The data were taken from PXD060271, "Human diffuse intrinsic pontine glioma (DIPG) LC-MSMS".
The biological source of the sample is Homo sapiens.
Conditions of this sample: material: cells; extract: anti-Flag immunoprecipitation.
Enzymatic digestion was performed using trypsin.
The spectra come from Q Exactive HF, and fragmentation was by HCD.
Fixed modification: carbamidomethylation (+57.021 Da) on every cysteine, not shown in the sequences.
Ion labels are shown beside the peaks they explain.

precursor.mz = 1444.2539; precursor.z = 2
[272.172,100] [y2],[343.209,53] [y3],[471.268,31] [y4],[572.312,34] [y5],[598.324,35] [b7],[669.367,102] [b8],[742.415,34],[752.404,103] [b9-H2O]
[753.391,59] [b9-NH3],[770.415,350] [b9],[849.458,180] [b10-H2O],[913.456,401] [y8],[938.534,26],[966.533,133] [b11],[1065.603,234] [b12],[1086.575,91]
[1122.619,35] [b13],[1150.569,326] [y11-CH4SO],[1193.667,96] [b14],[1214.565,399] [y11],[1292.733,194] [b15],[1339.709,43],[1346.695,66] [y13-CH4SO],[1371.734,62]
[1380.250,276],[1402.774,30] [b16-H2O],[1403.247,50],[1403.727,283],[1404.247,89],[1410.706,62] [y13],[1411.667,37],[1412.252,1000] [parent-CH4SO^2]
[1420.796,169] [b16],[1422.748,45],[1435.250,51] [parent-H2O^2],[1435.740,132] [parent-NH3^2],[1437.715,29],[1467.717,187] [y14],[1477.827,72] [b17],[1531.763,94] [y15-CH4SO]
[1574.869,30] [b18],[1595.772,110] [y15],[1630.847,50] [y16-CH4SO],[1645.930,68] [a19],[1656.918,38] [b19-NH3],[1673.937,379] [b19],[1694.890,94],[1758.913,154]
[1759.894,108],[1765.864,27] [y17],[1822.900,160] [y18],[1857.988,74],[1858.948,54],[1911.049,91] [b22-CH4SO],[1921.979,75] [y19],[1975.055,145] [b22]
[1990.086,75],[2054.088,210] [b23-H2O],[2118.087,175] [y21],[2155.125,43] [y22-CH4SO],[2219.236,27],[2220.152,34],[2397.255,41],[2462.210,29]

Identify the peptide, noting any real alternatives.
KAVQGGGATPVVGAVQGPVPGM(ox)PPM(ox)TQAPR
ID confidence: very high, 99%
Not ruled out: nothing close

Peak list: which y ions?
y2, y3, y4, y5, y8, y11, y13, y14, y15, y17, y18, y19 and y21.

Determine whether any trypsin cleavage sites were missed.
It contains 1, located after K1.

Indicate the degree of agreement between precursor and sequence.
m/z (calc) = 1444.2495; error = +3.1 ppm.

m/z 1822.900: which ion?
The peak at m/z 1822.900 comes from y18, that is, the last 18 residues (GAVQGPVPGMPPMTQAPR), charge 1+.